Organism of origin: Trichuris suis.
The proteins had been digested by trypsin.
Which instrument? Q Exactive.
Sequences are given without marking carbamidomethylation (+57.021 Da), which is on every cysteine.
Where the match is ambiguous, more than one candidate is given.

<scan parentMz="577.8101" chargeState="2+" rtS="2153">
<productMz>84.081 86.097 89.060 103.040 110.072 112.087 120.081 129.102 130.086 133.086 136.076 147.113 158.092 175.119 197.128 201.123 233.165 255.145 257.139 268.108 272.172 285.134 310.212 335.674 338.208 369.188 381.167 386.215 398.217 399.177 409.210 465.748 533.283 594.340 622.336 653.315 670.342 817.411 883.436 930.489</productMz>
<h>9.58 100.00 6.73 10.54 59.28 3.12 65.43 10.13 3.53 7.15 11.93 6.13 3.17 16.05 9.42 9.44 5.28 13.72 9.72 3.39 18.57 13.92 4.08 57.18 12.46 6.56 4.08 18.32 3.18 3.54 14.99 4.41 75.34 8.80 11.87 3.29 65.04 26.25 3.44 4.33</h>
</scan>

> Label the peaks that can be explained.
86.097 -> imm(L/I); 110.072 -> imm(H); 112.087 -> imm(R-NH3); 120.081 -> imm(F); 158.092 -> y1-NH3; 175.119 -> y1; 197.128 -> a2; 255.145 -> y2-NH3; 257.139 -> FH-CO internal; 272.172 -> y2; 285.134 -> FH internal; 310.212 -> a3; 335.674 -> y5 2+; 338.208 -> b3; 369.188 -> y3-NH3; 386.215 -> y3; 398.217 -> LFH internal; 399.177 -> HFN internal; 409.210 -> y6 2+; 465.748 -> y7 2+; 533.283 -> y4; 594.340 -> a5; 622.336 -> b5; 653.315 -> y5-NH3; 670.342 -> y5; 817.411 -> y6; 930.489 -> y7

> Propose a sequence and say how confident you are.
[Gln->pyro-Glu]-QILFHFNPR, probability 99%

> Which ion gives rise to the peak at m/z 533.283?
m/z 533.283 represents y4, namely the last 4 residues (FNPR), charge 1+.

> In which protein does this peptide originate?
Galectin (M513_10407, A0A085LUQ0), residues 72 to 80.

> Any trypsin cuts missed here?
No.

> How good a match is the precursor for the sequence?
Compared with the calculated m/z (577.8089), the error amounts to +2.1 ppm.